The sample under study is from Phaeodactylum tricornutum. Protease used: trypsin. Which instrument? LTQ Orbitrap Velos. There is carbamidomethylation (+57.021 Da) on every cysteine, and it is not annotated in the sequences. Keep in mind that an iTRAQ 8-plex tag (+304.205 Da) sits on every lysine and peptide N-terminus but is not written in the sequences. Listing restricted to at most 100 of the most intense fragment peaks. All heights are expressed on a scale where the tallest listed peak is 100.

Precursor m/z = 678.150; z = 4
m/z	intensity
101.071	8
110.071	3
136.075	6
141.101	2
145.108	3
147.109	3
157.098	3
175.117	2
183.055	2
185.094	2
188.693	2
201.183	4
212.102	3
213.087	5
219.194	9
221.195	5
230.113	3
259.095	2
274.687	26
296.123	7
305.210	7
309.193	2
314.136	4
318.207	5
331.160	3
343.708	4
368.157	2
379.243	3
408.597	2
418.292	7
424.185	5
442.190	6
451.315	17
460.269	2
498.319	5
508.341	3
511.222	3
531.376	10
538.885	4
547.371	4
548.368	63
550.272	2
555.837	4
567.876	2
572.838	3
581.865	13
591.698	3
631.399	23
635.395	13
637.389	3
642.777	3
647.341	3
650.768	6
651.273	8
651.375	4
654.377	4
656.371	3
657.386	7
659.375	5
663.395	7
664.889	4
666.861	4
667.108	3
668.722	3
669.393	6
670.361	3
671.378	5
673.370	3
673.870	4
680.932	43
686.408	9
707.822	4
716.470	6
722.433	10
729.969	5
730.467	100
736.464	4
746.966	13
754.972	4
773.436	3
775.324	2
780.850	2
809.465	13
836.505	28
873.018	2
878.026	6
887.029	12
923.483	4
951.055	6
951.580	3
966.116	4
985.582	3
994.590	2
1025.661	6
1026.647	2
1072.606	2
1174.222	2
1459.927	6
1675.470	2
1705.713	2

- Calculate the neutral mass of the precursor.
  2708.571 Da, found by subtracting 1.00728 from the m/z and multiplying the difference by 4.

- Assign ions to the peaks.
  - 451.315: y1 +K
- 548.368: y2 +P
- 274.687: y2++
- 635.395: y3 +S
- 318.207: y3++
- 722.433: y4 +S
- 809.465: y5 +S
- 418.292: b1 +L
- 531.376: b2 +L
- 1025.661: b7
- 581.865: b8++ +H
- 631.399: b9++ +V
- 680.932: b10++ +V
- 1459.927: b11 +V
- 730.467: b11++
- 836.505: b13++ +PD
- 887.029: b14++ +T
- 951.055: b15++ +Q
- 878.026: b14-H2O++
- 1072.606: b18-H2O++
- 212.102: TQ-H2O internal
- 213.087: PD internal
- 230.113: TQ internal
- 296.123: PDT-H2O internal
- 314.136: PDT internal
- 442.190: PDTQ internal
- 101.071: imm(Q)
- 110.071: imm(H)
- 305.210: intact tag

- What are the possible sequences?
  LLPGQLVHVVVPDTQSSSPK
Confidence in the match: confident

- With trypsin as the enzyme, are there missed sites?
  No missed sites.

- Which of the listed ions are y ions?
  y1, y2, y3, y4 and y5.